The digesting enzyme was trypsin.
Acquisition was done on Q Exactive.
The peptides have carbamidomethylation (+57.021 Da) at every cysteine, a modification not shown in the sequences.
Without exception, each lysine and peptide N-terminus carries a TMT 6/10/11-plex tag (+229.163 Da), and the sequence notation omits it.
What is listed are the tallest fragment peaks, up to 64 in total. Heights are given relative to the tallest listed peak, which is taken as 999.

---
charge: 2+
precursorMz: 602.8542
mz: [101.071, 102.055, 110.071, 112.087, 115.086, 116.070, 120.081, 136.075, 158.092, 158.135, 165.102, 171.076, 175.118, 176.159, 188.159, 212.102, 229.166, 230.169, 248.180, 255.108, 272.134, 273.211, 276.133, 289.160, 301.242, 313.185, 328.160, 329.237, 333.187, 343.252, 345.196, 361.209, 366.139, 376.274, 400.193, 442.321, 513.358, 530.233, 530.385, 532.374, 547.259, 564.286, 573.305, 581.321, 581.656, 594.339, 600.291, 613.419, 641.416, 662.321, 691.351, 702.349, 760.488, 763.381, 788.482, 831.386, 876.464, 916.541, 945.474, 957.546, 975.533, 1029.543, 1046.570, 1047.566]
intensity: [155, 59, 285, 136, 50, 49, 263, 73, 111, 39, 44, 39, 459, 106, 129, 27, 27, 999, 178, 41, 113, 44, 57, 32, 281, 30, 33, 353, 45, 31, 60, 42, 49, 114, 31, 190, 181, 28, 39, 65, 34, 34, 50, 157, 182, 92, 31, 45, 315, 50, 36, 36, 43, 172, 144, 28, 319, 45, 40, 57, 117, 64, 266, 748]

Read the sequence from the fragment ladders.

The neutral mass of the precursor (m/z 602.8542, 2+) is 1203.694 Da.

y ladder as read from the C-terminus, with water plus a proton (19.018) as the base:
y1 175.118: +156.100 = R
y2 289.160: +114.042 = N
y4 564.286: +275.126 = a gap that fits F + Q (order open)
y6 763.381: +199.095 = a gap that fits A + Q (order open)
y7 876.464: +113.083 = L/I
Interval from the last y ion to the full peptide (MH+): 328.24 = V with the terminal +229.16

b ladder, read from the N-terminal end, beginning with a proton (1.007):
b1 329.237: +328.230 = V with the terminal +229.16
b2 442.321: +113.084 = L/I
b3 513.358: +71.037 = A
b4 641.416: +128.058 = Q
b5 788.482: +147.066 = F
b6 916.541: +128.059 = Q
Interval from the last b ion to the full peptide (MH+ less H2O): 270.15 = a gap that fits N + R (order open)

The peptide assignment is VIAQFQNR, for which the calculated mass is 1203.693 Da. The steps do not tell L from I, so the letters chosen there are not shown by the ladders.

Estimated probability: 0.99
Matched peaks: 101.071 is imm(Q), 112.087 is imm(R-NH3), 120.081 is imm(F), 158.092 is y1-NH3, 175.118 is y1, 230.169 is whole tag, 272.134 is y2-NH3, 289.160 is y2, 301.242 is a1, 313.185 is int. IAQ, 329.237 is b1, 400.193 is y3-NH3, 442.321 is b2, 513.358 is b3, 547.259 is y4-NH3, 564.286 is y4, 594.339 is parent-NH3^2, 613.419 is a4, 641.416 is b4, 760.488 is a5, 763.381 is y6, 788.482 is b5, 876.464 is y7, 916.541 is b6